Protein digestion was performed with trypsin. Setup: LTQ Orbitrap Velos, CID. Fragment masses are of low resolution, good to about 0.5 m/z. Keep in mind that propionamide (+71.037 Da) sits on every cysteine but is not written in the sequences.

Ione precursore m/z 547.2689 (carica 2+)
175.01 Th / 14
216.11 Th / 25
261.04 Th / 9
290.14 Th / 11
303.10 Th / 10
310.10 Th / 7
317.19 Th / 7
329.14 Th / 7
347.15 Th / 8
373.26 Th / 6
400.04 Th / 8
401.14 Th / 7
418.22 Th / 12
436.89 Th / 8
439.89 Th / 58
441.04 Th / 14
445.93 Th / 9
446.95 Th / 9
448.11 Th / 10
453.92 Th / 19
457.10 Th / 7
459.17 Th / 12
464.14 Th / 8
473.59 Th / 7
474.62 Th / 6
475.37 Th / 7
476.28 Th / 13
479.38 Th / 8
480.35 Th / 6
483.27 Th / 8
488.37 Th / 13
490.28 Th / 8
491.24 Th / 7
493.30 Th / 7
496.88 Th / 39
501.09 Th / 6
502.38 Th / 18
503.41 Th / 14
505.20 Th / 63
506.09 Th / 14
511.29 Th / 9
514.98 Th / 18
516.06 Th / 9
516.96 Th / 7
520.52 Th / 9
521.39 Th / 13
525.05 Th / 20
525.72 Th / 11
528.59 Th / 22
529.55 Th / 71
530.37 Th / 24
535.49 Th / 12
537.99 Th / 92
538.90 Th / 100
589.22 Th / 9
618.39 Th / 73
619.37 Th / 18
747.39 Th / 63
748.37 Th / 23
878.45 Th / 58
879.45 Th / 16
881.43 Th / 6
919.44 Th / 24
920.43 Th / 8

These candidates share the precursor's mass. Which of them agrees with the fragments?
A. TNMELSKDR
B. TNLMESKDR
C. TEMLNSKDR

Answer: A (TNMELSKDR).

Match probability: 0.99
Peak annotations:
175.01	y1
216.11	b2
290.14	y2
329.14	b3-H2O
347.15	b3
418.22	y3
439.89	y7++
459.17	b4-NH3
476.28	b4
496.88	y8++
505.20	y4
506.09	y4 13C
537.99	precursor-H2O++
589.22	b5
618.39	y5
619.37	y5 13C
747.39	y6
748.37	y6 13C
878.45	y7
879.45	y7 13C
919.44	b8
920.43	b8 13C